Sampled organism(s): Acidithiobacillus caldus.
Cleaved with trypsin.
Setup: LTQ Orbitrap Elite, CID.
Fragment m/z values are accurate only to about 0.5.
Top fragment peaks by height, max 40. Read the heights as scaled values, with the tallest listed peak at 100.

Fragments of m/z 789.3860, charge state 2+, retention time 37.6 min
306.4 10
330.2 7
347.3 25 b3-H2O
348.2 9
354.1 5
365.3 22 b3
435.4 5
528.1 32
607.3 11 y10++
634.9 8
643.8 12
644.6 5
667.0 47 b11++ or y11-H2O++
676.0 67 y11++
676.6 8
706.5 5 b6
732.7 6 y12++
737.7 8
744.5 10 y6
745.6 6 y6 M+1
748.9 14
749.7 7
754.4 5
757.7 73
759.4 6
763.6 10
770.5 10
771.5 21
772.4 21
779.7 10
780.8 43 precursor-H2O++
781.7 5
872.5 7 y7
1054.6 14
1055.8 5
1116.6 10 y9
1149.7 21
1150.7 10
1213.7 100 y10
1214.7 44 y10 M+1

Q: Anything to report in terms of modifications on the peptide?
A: Yes. Mods: oxidation on M10.

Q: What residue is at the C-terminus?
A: It is arginine (R).

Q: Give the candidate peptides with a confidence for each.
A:
1. NIHPMLQTYM[Oxidation]SAR (confidence 0.98)

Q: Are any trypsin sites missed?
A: Zero.

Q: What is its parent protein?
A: Disulfide reductase (BAE30_06745, A0A1E7YWJ5), residues 50 to 62; it is shared, with other genes numbering 1.